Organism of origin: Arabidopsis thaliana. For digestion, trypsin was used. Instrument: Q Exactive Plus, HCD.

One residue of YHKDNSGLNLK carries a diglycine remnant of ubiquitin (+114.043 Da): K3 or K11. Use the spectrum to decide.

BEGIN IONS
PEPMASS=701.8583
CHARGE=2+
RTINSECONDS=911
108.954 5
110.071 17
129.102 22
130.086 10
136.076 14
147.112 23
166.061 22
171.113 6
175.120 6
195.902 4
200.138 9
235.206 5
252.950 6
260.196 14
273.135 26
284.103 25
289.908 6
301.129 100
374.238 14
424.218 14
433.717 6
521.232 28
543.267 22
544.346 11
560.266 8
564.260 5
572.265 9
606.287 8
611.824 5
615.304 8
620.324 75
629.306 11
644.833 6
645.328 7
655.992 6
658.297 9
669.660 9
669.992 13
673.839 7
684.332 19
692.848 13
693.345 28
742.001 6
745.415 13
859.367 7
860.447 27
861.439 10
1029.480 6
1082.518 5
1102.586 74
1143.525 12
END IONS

The modification is on K3: YHK[+114.0429]DNSGLNLK. Ion(s) y1 at 147.112, b3 at 543.267 and y8 at 860.447: match for K3, no match for K11.

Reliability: 99%
Annotated peaks:
- imm H, 110.07
- y1-H2O, 129.10
- y1-NH3, 130.09
- imm Y, 136.08
- y1, 147.11
- internal-GL, 171.11
- y2, 260.20
- a2, 273.14
- b2, 301.13
- y3, 374.24
- b3, 543.27
- y5, 544.35
- b9++, 572.27
- y10++, 620.32
- b4, 658.30
- parent-H2O++, 692.85
- parent-NH3++, 693.35
- y7, 745.42
- b6, 859.37
- y8, 860.45
- b8, 1029.48
- y9, 1102.59
- b9, 1143.53